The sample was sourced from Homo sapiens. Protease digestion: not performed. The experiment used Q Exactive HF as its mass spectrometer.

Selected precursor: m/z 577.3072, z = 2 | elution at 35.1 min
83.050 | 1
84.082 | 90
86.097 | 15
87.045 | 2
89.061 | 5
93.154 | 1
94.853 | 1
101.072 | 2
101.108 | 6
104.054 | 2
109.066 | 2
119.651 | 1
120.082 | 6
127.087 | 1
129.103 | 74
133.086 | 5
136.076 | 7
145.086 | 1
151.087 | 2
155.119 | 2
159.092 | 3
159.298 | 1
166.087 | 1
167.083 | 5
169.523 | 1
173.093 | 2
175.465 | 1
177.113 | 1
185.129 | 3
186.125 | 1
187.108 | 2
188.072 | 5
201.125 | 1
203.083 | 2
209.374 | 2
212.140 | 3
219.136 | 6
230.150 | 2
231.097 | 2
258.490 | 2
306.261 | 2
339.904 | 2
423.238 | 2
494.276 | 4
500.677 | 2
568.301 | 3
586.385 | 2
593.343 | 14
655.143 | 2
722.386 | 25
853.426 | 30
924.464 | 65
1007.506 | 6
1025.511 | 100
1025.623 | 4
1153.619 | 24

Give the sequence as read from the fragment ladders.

The precursor ion (m/z 577.3072, charge 2+) has a neutral mass of 1152.600 Da.

y ions in order from the C-terminus, measured from water plus a proton (19.018):
y1 166.087: +147.069 = F
y3 423.238: +257.151 = a gap, perhaps E + K, or R + T
y4 494.276: +71.038 = A
y5 593.343: +99.067 = V
y6 722.386: +129.043 = E
y7 853.426: +131.040 = M
y8 924.464: +71.038 = A
y9 1025.511: +101.047 = T
MH+ - last y ion: 128.10 = K

What the steps support is KTAMEVA[257.151 Da]F; they leave the rest open.

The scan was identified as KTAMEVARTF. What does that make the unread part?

257.151 Da is RT, whose residues add up to 257.149.
The whole peptide comes to 1152.596 Da, against 1152.600 measured.

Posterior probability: 99%
Peak annotations: immonium K-NH3 84.082, a1 101.108, immonium M 104.054, immonium F 120.082, y1 166.087, int(TA) 173.093, b2-H2O 212.140, b2 230.150, y3 423.238, y4 494.276, precursor-H2O^2 568.301, y5 593.343, y6 722.386, y7 853.426, y8 924.464, y9-H2O 1007.506, y9 1025.511